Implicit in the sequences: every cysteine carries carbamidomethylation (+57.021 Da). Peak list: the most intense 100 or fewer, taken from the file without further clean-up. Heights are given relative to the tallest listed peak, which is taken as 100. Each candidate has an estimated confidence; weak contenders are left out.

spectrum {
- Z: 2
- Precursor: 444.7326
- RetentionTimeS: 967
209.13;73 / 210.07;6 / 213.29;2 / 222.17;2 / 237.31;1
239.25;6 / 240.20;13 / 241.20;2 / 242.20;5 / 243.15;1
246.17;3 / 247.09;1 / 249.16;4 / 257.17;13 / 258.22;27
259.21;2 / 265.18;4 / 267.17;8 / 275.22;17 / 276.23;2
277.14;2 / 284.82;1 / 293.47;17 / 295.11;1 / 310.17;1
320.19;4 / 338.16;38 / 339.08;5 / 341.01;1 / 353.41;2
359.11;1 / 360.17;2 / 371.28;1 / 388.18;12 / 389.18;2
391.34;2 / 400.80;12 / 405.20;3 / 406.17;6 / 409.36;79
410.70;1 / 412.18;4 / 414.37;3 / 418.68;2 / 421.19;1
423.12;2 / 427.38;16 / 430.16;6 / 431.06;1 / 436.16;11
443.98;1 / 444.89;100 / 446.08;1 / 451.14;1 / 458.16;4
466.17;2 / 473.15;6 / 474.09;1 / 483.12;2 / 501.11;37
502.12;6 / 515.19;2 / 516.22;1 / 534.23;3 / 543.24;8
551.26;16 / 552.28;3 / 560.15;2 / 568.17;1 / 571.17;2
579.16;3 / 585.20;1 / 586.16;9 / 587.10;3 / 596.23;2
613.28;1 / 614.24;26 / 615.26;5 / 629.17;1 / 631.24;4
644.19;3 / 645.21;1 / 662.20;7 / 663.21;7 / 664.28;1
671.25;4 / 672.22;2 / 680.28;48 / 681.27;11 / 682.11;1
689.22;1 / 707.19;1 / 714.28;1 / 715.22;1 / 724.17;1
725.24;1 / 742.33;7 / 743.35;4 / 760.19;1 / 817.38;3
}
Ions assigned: 275.22 (y2), 388.18 (y3), 551.26 (y4), 680.28 (y5), 817.38 (y6), 409.36 (y6++), 209.13 (b2), 338.16 (b3), 501.11 (b4), 614.24 (b5), 742.33 (b6), 257.17 (y2-H2O), 534.23 (y4-NH3), 596.23 (b5-H2O), 473.15 (a4), 389.18 (y3 13C), 502.12 (b4 13C), 552.28 (y4 13C), 615.26 (b5 13C), 681.27 (y5 13C), 743.35 (b6 13C)
Proposed peptide: AHEYIQK [almost certain, 99%]
PTMs: none; Elemental formula: C40H61N11O12; Order taken from the database: none

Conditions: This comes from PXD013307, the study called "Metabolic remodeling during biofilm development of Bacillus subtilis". This sample is of Bacillus subtilis subsp. subtilis NCIB 3610 = ATCC 6051 = DSM 10 origin. Sample details: strain: NCIB 3610; material: pellicle biofilm cells; time: 32 h. The enzyme used for digestion was trypsin. Fragmentation was done with HCD. Low-resolution MS/MS; allow 0.5 m/z on fragment masses.